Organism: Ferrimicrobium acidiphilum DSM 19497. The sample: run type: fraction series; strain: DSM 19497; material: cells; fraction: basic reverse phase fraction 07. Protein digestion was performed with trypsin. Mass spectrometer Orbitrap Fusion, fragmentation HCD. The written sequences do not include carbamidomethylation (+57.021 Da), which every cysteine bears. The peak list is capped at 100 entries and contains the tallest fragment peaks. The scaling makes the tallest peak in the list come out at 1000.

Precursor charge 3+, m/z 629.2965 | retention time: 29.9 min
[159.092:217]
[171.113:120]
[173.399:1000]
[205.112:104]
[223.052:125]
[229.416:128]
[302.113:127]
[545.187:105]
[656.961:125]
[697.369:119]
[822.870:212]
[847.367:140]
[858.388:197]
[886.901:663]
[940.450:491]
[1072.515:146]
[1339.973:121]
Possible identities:
* LGAGEDVDFKQYEAGMR	60%
Explained peaks: 171.113 = b_2; 822.870 = y_14^2; 847.367 = b_16-H2O^2; 858.388 = y_15^2; 886.901 = y_16^2